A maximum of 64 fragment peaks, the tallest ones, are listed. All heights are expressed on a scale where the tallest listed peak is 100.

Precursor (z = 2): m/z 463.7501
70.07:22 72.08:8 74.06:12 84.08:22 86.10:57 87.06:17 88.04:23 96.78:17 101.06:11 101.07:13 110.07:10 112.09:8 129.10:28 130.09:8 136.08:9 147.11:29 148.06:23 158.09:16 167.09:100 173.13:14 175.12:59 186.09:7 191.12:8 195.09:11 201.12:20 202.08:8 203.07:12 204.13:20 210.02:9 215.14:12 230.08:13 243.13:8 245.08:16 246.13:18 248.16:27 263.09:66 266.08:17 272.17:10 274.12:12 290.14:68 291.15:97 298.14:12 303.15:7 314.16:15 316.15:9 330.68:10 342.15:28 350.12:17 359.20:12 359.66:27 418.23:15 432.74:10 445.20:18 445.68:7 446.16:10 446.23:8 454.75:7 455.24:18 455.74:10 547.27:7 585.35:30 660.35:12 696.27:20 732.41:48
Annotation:
mz,ion
175.12,y1 +R
585.35,y5
732.41,y6 +F
342.15,b2 +H[Carbamidomethyl]F
158.09,y1-NH3
167.09,a1
314.16,a2
454.75,prec-H2O^2
455.24,prec-NH3^2
70.07,Imm-P
84.08,Imm-K-NH3
87.06,Imm-N
110.07,Imm-H
112.09,Imm-R-NH3
Candidate: H[Carbamidomethyl]FNKPAR 50%; or [Carbamidomethyl]-HFNKPAR 15%

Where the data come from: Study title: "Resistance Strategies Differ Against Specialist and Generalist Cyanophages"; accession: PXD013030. The study examines how naturally resistant marine Synechococcus cyanobacteria resist infection by specialist and generalist cyanophages, and whether resistance acts outside the cell (blocking entry) or inside it (arrest during infection). Proteomics was run on cyanobacterial cultures infected with cyanophages, plus an uninfected culture. Experimental condition: organism: Synechococcus; treatment: cyanophage infection. The digest was prepared with trypsin. Fragmentation was carried out by HCD, with Q Exactive as the instrument.